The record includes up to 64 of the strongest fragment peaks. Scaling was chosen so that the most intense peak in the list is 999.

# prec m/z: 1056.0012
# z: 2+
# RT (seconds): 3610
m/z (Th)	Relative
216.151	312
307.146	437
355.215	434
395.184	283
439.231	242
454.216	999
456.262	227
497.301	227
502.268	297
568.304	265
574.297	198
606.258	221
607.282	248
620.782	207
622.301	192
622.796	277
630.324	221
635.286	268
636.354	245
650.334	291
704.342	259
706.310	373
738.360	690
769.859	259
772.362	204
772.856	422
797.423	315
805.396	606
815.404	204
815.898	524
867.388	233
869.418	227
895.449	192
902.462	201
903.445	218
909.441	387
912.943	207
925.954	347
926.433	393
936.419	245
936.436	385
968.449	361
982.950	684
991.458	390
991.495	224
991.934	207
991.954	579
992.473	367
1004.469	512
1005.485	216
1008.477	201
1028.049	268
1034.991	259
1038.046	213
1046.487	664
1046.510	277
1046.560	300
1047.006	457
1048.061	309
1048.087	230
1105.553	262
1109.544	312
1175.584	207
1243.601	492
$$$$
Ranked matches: {"KMLEAMTMAVHEGNIFC[Carbamidomethyl]K picked at isotope +1": "probable, 85%"}
PTMs: carbamidomethylation on C17; Calculated monoisotopic mass: 2108.9879 Da; Neutral mass: 2109.988 Da (M+1 peak)
Ion assignments: 454.216: y3 | 738.360: y6 | 982.950: y17-NH3^2 | 1046.487: precursor-H2O^2 | 805.396: b7 | 991.954: y17^2 M+1 | 1004.469: y8 | 1243.601: b11 | 1047.006: precursor-NH3^2 | 307.146: y2 | 355.215: b3-H2O | 991.458: y17^2 | 936.436: b8 | 502.268: b4 | 704.342: b6 | 867.388: y7 | 772.362: b14^2 | 622.301: b11^2

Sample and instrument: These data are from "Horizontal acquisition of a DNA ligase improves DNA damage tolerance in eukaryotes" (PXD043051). Taxonomy: Adineta vaga. The sample: material: whole animal soluble protein extract. Peptides were produced with trypsin as the protease. Instrument = timsTOF Pro.